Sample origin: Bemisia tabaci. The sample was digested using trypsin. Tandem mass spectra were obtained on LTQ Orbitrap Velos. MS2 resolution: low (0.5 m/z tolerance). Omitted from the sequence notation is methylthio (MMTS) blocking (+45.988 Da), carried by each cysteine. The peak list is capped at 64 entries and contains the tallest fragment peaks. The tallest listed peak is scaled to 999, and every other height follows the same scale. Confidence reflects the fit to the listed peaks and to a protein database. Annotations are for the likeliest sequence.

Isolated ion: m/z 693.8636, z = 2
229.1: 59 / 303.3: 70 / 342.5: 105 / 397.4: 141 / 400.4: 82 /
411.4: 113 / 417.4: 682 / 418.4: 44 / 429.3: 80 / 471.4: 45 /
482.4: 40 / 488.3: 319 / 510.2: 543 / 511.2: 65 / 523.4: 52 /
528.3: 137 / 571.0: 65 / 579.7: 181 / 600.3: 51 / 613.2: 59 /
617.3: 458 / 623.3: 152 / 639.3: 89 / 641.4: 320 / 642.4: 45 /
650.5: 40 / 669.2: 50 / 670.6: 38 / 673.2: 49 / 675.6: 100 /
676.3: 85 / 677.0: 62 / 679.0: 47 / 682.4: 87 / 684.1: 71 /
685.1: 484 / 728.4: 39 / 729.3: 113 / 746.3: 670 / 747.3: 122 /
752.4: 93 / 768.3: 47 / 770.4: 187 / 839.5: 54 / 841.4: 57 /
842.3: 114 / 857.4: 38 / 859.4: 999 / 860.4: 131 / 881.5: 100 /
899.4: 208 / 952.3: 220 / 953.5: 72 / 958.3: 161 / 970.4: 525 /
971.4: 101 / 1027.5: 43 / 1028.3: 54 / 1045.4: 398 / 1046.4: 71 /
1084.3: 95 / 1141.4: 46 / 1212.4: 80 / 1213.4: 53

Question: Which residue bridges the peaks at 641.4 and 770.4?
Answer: A difference of 129.0 is observed; it matches glutamate (E), residue mass 129.0.

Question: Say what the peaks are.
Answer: 229.1 is b2; 303.3 is y2; 429.3 is b4; 488.3 is y4; 510.2 is b5-H2O; 523.4 is y9++; 528.3 is b5; 579.7 is y10++; 600.3 is y5-NH3; 617.3 is y5; 623.3 is b6-H2O; 641.4 is b6; 642.4 is b6 isotope; 685.1 is precursor-H2O++; 728.4 is y6-H2O; 729.3 is y6-NH3; 746.3 is y6; 747.3 is y6 isotope; 752.4 is b7-H2O; 770.4 is b7; 841.4 is y7-H2O; 842.3 is y7-NH3; 859.4 is y7; 860.4 is y7 isotope; 881.5 is b8-H2O; 899.4 is b8; 958.3 is y8; 970.4 is b9; 971.4 is b9 isotope; 1027.5 is y9-H2O; 1045.4 is y9; 1046.4 is y9 isotope; 1141.4 is y10-NH3; 1212.4 is b11; 1213.4 is b11 isotope

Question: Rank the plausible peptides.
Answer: DLISVLEEANQR
Estimated probability: 0.99

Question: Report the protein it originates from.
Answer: RNA helicase (BEMITA_LOCUS2128, A0A9P0C797), residues 505 to 516.

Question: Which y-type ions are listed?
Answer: y2, y4, y5, y6, y7, y8, y9 and y10.

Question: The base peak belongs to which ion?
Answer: The ion observed at m/z 859.4 is y7. It represents the last 7 residues (LEEANQR), charge 1+.

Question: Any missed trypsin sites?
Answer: Zero missed sites.